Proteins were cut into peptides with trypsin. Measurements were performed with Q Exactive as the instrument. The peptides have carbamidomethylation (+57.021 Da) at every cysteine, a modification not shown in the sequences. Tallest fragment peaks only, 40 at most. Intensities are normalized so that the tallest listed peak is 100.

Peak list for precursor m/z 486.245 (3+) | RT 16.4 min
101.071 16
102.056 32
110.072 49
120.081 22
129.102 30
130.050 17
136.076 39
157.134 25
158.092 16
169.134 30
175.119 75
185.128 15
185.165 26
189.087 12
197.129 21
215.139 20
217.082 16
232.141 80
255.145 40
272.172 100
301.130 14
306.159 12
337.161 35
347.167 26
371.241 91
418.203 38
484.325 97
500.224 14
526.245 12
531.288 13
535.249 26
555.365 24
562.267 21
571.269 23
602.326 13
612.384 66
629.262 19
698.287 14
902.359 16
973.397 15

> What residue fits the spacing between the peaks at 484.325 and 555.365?
The match is alanine (A): gap 71.040, residue mass 71.037.

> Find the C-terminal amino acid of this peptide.
R (arginine).

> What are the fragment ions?
175.12	y1
272.17	y2
371.24	y3
484.33	y4
555.37	y5
612.38	y6
337.16	b3
500.22	b4
629.26	b5
902.36	b8
973.40	b9
158.09	y1-NH3
255.15	y2-NH3
698.29	b6-H2O
157.13	int. AI-CO
169.13	int. VP-CO
185.13	int. AI
189.09	int. ES-CO
197.13	int. VP
217.08	int. ES
301.13	int. HY
101.07	immonium Q
102.06	immonium E
110.07	immonium H
136.08	immonium Y

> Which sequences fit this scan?
AQHYESEGAIVPR, probability 99%
Likely also present: LTSEERDHTAPVALADGR (4+, m/z 485.25): b2 215.14, y2 232.14, y3 347.17, y4 418.20, y5 531.29, y6 602.33